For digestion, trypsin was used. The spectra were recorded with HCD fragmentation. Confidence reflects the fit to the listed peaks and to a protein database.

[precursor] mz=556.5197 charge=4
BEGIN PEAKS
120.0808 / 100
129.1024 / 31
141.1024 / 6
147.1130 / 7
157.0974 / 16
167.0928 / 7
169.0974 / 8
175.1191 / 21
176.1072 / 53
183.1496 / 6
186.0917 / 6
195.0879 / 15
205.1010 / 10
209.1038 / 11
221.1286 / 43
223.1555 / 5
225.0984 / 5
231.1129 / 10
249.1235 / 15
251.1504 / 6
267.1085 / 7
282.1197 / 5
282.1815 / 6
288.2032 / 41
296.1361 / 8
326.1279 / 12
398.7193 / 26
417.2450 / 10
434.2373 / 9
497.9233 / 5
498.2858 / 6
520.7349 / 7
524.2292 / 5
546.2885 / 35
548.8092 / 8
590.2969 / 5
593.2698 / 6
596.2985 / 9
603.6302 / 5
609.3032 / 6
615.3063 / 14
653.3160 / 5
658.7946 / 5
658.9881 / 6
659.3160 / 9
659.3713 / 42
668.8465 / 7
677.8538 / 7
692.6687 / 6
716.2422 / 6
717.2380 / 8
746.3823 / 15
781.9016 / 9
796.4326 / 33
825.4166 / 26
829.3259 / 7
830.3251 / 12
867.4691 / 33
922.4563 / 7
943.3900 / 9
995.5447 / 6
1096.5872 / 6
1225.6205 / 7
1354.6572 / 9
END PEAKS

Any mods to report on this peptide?
No modifications to list.

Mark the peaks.
120.0808 = Imm-F, 167.0928 = int(GH-CO), 175.1191 = y1, 195.0879 = int(GH), 209.1038 = int(AH), 221.1286 = a2, 223.1555 = int(HI-CO), 225.0984 = int(HS), 231.1129 = b2-H2O, 249.1235 = b2, 251.1504 = int(HI), 267.1085 = int(HE), 282.1197 = int(GHS), 288.2032 = y2, 296.1361 = int(HSA), 326.1279 = int(MGH), 398.7193 = y6++, 417.2450 = y3, 434.2373 = y7++, 497.9233 = y12+++, 498.2858 = y8++, 546.2885 = y4, 548.8092 = y9++, 596.2985 = y15+++, 615.3063 = y16+++, 658.9881 = y17+++, 659.3713 = y5, 668.8465 = y11-H2O++, 677.8538 = y11++, 692.6687 = y18+++, 746.3823 = y12++, 781.9016 = y13++, 796.4326 = y6, 825.4166 = y14++, 867.4691 = y7, 922.4563 = y16++

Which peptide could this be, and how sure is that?
FTMGHSAHEETKAHIEELR [confident, 99%]

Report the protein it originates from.
Spectrin alpha chain, erythrocytic 1 (SPTA1, P02549), residues 119 to 137.

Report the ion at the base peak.
m/z: 120.0808 | Ion: Imm-F | Description: the immonium ion of phenylalanine

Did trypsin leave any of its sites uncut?
It contains 1, located after K12.